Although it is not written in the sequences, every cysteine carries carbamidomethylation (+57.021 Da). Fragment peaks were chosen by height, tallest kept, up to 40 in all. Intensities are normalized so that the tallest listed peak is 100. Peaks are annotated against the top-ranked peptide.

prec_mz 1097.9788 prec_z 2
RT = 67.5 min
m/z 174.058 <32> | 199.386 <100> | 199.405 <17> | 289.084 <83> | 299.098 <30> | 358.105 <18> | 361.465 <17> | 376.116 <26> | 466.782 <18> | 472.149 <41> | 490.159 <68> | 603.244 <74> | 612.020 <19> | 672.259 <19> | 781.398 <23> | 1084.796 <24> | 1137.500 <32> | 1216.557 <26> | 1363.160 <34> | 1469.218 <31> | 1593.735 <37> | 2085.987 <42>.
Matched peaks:
289.084,b2
603.244,b5
490.159,b4
472.149,b4-H2O
174.058,b1
376.116,b3
358.105,b3-H2O
Call: [Acetyl]-MDSNIVDLEGTNECNNISK 0.90
Modifications: acetylation on the N-terminus
Molecular formula: C87H143N25O37S2
Calculated mass: 2193.9518 Da
Precursor mass error: -4.0 ppm
Matched intensity: 42%
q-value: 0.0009
Source protein: Rab, putative (A0A3Q0KSM1)
Protein's organism: Schistosoma mansoni
Precursor neutral mass: 2193.943 Da

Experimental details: The sample is from Schistosoma mansoni. The sample: material: esophageal fragment of adult worm; time: adult, 45 days after mouse infection. The proteins underwent trypsin digestion. Mass spectrometer: Q Exactive HF.